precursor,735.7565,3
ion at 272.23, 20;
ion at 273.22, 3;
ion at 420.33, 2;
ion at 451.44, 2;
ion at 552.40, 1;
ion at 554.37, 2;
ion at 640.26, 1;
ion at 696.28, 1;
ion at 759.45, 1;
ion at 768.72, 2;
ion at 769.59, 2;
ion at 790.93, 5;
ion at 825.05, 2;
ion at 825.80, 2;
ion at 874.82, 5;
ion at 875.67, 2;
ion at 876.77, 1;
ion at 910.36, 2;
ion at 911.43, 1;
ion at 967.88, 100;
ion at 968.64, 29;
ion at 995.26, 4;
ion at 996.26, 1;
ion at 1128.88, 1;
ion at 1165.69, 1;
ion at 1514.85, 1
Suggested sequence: [+304.2054]-DILIQYDRTLLVADPR
Posterior probability: 99%
Molecular formula: C92[13C]7H165N26[15N]O29
Mass error: +0.2 ppm
Bonds covered: 6 of 15
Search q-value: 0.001
Precursor neutral mass: 2204.248 Da
Stretches of unproven order: I2-D7, R8-L10, L11-V12, P15-R16
Peaks accounted for:
m/z 272.23: y2
m/z 420.33: b1
m/z 768.72: b10++
m/z 874.82: b12++
m/z 910.36: b13++
m/z 967.88: b14++
m/z 1165.69: b7

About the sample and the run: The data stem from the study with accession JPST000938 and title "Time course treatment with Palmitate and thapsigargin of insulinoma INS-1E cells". The sample was taken from Rattus rattus. Recorded for this sample: material: INS-1E insulinoma cells; strain: INS-1E. The protein sample was treated with trypsin for digestion. The fragmentation method was CID, and the measurements were made on LTQ Orbitrap Velos. The fragment scans are low resolution (about ±0.5 m/z).